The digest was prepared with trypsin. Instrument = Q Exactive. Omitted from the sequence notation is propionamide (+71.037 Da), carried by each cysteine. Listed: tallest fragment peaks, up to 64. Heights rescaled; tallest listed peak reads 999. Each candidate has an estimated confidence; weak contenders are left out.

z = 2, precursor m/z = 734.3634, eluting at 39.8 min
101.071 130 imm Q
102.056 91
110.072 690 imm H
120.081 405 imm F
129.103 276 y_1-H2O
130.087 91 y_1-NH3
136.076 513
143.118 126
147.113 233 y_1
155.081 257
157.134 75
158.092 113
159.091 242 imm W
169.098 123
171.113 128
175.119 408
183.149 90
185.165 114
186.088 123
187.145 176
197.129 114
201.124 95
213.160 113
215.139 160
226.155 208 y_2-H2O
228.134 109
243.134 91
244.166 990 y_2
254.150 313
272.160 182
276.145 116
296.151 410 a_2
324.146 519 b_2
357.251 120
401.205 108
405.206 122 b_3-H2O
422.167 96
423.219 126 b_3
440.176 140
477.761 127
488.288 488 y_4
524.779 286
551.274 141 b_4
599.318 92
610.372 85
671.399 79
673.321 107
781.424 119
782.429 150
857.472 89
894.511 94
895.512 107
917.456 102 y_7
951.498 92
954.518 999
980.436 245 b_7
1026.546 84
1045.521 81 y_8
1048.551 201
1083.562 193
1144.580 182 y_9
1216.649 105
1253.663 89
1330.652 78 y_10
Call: HWVQWQDPFPK (0.99)
Mods: none
Calculated monoisotopic mass: 1466.7095 Da
Error: +1.9 ppm
Matched intensity: 44%
Bond coverage: 7 of 10
Neutral mass: 1466.712 Da
Residues whose order the peaks leave open: W5-D7, P8-F9